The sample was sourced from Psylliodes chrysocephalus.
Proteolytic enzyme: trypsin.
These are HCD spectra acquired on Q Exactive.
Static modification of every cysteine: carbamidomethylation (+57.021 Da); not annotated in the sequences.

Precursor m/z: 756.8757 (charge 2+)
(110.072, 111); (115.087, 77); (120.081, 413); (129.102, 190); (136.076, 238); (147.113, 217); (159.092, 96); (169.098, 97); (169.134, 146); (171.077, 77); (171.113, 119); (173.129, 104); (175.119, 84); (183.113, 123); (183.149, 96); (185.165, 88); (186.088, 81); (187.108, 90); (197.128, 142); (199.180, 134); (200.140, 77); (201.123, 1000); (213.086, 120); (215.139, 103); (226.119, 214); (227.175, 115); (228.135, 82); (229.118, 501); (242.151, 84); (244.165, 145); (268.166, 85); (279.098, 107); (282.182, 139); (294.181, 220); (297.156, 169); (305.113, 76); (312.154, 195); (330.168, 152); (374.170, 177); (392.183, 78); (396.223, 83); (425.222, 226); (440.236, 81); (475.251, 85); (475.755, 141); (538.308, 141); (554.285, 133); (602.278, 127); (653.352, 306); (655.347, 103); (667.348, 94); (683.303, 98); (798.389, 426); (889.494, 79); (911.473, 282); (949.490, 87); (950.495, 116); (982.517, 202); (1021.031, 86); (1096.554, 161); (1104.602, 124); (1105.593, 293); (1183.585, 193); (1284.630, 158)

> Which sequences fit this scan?
DLTSNAIMEIMFK (prob. 99%)

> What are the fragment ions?
147.113 → y1
294.181 → y2
425.222 → y3
538.308 → y4
667.348 → y5
798.389 → y6
911.473 → y7
982.517 → y8
1096.554 → y9
1183.585 → y10
1284.630 → y11
229.118 → b2
330.168 → b3
602.278 → b6
129.102 → y1-H2O
312.154 → b3-H2O
201.123 → a2
186.088 → int(NA)
197.128 → int(LT-H2O)
215.139 → int(LT)
374.170 → int(TSNA)
120.081 → F immonium